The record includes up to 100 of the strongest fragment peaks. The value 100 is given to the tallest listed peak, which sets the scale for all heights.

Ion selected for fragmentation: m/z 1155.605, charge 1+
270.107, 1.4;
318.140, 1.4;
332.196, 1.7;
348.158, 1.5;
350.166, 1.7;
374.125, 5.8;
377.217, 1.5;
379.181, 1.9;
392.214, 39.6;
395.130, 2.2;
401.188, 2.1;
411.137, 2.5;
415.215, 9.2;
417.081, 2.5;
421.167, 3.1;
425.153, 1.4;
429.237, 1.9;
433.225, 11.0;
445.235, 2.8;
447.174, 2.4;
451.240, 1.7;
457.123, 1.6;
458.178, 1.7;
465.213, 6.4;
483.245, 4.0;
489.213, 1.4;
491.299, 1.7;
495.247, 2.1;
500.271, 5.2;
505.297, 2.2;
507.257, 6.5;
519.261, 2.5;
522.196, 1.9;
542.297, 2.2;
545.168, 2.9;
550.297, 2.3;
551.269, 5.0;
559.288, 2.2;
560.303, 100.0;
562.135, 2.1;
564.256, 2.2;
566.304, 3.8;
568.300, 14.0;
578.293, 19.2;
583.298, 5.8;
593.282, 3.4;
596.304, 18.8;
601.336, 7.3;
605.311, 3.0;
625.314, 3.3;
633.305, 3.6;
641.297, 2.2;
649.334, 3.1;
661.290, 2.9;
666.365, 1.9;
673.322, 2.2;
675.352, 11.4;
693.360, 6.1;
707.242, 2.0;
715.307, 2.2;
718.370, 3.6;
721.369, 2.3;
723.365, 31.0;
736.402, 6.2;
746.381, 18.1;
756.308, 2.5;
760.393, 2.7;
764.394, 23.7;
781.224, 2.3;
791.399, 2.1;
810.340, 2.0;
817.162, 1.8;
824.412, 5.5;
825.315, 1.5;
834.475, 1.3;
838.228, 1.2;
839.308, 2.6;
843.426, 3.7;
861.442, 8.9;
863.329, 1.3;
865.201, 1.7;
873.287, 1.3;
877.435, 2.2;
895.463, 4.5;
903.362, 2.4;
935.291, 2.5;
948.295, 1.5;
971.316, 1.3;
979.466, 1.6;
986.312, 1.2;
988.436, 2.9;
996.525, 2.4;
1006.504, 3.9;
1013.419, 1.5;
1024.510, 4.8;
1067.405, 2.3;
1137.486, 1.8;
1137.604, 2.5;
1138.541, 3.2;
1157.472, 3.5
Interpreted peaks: 392.214 = y3 +PYL, 560.303 = y5 +PA, 723.365 = y6 +Y, 824.412 = y7 +T, 895.463 = y8 +A, 332.196 = b3 +IFA, 596.304 = b5 +TY, 693.360 = b6 +P, 764.394 = b7 +A, 861.442 = b8 +P, 1024.510 = b9 +Y, 445.235 = y4-H2O, 877.435 = y8-H2O, 578.293 = b5-H2O, 675.352 = b6-H2O, 746.381 = b7-H2O, 843.426 = b8-H2O, 1006.504 = b9-H2O, 736.402 = a7, 996.525 = a9, 1137.604 = parent-H2O
Possible sequences:
#1 IFATYPAPYL	near certain, 99%
Elemental formula: C59H82N10O14; Bonds covered: 8 of 9; Measured neutral mass: 1154.598 Da; Residues the ladder does not order: I1-F2

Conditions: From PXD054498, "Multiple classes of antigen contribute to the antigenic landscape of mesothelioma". The sample was obtained from Homo sapiens. The study maps the HLA class I immunopeptidome of mesothelioma to find candidate vaccine antigens such as cancer-testis antigens, endogenous retrovirus peptides and modified peptides. This deposit holds four pleural effusion cell samples, one per patient with epithelioid mesothelioma, each analysed once; there is no control group. Sample preparation did not include digestion with a protease. Instrument used: Bruker Daltonics timsTOF series.